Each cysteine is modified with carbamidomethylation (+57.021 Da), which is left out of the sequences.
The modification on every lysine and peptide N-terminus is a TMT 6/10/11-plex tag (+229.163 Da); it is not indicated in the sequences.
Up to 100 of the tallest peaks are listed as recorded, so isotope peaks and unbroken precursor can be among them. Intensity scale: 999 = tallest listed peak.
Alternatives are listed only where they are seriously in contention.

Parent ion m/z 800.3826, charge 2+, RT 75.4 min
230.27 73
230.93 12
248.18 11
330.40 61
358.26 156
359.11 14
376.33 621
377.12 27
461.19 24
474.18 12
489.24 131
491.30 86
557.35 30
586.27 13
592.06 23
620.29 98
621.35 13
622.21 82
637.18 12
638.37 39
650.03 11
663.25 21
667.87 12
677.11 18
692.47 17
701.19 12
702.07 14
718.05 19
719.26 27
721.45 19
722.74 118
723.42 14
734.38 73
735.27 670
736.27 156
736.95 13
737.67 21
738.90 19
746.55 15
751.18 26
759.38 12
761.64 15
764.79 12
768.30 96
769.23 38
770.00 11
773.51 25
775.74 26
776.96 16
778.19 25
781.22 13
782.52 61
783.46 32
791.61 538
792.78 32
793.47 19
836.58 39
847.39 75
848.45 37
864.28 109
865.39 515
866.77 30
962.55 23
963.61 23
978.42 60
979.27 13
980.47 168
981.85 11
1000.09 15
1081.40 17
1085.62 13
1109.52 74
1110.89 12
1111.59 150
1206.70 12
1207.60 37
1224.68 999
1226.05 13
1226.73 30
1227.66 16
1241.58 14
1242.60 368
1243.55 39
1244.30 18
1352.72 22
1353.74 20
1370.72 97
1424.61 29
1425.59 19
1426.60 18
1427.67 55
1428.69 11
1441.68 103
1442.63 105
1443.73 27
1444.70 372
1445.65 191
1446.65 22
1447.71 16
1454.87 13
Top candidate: QMMDENMDK [very high]
Mods: only the fixed ones | Elemental formula: C59[13C]8H112N14[15N]2O22S3 | Calculated monoisotopic mass: 1598.7508 Da | Bond coverage: 8 of 8
Matched peaks: 330.40 [a1], 358.26 [b1], 359.11 [b1 M+1], 376.33 [y1], 461.19 [a2], 489.24 [b2], 491.30 [y2], 620.29 [b3], 621.35 [b3 M+1], 622.21 [y3], 719.26 [y4-NH3], 735.27 [b4], 791.61 [p-H2O²⁺], 864.28 [b5], 865.39 [y5], 962.55 [y6-H2O], 978.42 [b6], 979.27 [b6 M+1], 980.47 [y6], 1109.52 [b7], 1111.59 [y7], 1207.60 [b8-NH3], 1224.68 [b8], 1242.60 [y8], 1243.55 [y8 M+1]

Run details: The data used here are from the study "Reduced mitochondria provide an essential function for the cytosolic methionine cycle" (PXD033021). Sample: Paratrimastix pyriformis. Sample details: material: cells; tmt channels: differential centrifugation subcellular fractions (LOPIT). Enzymatic digestion was performed using trypsin. The instrument in this experiment was Orbitrap Fusion; ions were fragmented by CID. Fragment masses are of low resolution, good to about 0.5 m/z.